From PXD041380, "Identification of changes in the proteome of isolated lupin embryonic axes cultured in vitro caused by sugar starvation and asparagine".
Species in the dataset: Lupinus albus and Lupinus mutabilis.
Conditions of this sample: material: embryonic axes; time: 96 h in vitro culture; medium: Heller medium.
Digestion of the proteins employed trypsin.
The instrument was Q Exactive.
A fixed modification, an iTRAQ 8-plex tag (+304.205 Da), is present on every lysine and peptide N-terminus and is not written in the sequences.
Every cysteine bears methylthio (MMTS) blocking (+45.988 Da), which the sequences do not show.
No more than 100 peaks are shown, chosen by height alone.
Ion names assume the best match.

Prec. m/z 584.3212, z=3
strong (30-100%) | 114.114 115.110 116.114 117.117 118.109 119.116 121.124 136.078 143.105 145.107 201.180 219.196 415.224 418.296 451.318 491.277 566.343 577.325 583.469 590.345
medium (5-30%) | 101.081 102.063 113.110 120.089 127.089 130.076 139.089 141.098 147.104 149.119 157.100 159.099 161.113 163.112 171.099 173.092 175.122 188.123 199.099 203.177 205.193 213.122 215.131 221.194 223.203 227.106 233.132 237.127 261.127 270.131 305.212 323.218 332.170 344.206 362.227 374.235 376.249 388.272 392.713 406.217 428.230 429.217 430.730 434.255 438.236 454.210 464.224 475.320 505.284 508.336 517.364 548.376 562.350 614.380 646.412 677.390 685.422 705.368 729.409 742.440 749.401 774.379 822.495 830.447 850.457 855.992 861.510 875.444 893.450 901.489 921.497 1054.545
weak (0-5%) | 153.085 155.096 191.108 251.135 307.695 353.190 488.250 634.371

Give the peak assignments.
y1 at 451.318, y2 at 566.343, y3 at 729.409, y4 at 830.447, y5 at 901.489, b1 at 376.249, b2 at 491.277, b3 at 590.345, b5 at 850.457, b6 at 921.497, a3 at 562.350, imm. Y at 136.078, tag ion at 305.212, tag reporter at 113.110, tag reporter at 114.114, tag reporter at 115.110, tag reporter at 116.114, tag reporter at 117.117, tag reporter at 118.109, tag reporter at 119.116

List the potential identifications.
ADVPYATYDK
Estimated probability: 99%
Could also be: n/a
Probably co-isolated: EAAESTLGAYK, 3+, precursor 583.33. Ions: y2 at 614.380, y3 at 685.422, b4 at 705.368, y4 at 742.440, b6 at 893.450